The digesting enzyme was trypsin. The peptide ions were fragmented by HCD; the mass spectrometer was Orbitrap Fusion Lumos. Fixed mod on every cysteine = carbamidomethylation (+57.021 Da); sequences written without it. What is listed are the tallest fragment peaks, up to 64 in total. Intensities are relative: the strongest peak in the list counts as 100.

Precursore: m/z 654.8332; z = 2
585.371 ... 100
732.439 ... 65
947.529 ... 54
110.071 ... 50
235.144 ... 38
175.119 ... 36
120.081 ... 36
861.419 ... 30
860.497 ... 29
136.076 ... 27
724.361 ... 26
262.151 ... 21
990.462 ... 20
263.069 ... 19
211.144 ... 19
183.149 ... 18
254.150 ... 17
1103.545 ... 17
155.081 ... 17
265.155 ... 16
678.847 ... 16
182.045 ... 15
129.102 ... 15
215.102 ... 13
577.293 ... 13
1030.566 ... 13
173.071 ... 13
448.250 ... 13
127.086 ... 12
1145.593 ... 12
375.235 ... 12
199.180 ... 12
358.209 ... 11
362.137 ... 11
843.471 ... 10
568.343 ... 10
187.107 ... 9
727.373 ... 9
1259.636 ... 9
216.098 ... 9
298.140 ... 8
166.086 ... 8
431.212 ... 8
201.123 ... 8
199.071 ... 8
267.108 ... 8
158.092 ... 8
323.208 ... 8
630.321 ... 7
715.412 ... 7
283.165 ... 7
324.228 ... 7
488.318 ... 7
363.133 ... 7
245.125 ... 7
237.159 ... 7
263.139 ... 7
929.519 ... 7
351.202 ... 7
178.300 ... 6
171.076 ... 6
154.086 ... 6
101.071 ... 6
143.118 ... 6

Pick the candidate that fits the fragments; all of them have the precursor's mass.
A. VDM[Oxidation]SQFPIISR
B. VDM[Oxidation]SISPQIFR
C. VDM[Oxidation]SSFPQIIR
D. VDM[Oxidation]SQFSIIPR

It's A: VDM[Oxidation]SQFPIISR. Matched b and y ions: 10 for A, 5 for B, 5 for C and 7 for D.

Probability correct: 0.99
Peak assignments: 101.071 -> imm(Q); 120.081 -> imm(F); 158.092 -> y(1)-NH3; 175.119 -> y(1); 183.149 -> PI-CO internal; 187.107 -> a(2); 201.123 -> IS internal; 211.144 -> PI internal; 215.102 -> b(2); 216.098 -> SQ internal; 245.125 -> y(2)-NH3; 262.151 -> y(2); 263.069 -> DM[Oxidation] internal; 298.140 -> b(3)-CH4SO; 324.228 -> PII internal; 358.209 -> y(3)-NH3; 362.137 -> b(3); 363.133 -> M[Oxidation]SQ internal; 375.235 -> y(3); 488.318 -> y(4); 568.343 -> y(5)-NH3; 585.371 -> y(5); 715.412 -> y(6)-NH3; 732.439 -> y(6); 843.471 -> y(7)-NH3; 860.497 -> y(7); 929.519 -> y(8)-H2O; 947.529 -> y(8); 1030.566 -> y(9)-CH4SO; 1145.593 -> y(10)-CH4SO